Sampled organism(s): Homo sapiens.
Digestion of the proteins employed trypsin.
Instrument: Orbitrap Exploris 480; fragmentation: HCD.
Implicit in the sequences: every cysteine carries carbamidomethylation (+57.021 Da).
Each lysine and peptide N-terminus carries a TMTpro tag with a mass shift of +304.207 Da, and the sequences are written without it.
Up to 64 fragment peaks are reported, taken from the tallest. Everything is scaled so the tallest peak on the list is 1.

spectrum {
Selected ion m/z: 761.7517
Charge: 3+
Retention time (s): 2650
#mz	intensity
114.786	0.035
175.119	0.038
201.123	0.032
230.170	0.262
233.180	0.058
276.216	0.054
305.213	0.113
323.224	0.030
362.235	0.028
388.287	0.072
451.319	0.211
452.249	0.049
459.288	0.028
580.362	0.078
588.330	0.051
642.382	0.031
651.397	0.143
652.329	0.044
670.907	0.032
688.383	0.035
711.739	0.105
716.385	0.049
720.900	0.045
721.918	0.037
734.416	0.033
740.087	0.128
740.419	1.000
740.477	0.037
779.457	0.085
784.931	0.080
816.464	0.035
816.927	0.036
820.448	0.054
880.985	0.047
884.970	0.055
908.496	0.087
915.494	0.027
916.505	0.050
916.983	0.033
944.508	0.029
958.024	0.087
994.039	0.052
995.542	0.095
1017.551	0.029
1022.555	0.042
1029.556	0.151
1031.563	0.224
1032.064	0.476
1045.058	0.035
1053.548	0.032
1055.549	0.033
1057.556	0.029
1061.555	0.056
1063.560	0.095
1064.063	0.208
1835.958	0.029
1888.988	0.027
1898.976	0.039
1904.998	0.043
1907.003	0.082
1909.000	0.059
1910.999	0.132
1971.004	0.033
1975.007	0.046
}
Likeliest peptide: M(+15.99)AEQYKEQAEK, 99%
Modifications: oxidation on M1; Formula: C81[13C]21H166N18[15N]6O31S; Monoisotopic mass: 2282.2398 Da; Share of listed intensity explained: 39%; Bonds covered: 9 of 10; Protein: Myosin-11 (MYH11, P35749); Protein positions: 1864-1874; Measured neutral mass: 2282.233 Da; Stretches of unproven order: Q4-Y5
Interpreted peaks:
| m/z | ion |
|---|---|
| 305.213 | tag ion |
| 451.319 | y1 |
| 452.249 | b1 |
| 459.288 | b2-CH4SO |
| 580.362 | y2 |
| 588.330 | b3-CH4SO |
| 651.397 | y3 |
| 652.329 | b3 |
| 670.907 | y6++ |
| 688.383 | b6++ |
| 716.385 | b4-CH4SO |
| 740.419 | prec-CH4SO+++ |
| 779.457 | y4 |
| 816.464 | y8++ |
| 816.927 | b8++ |
| 880.985 | y9++ |
| 908.496 | y5 |
| 916.505 | y10++ |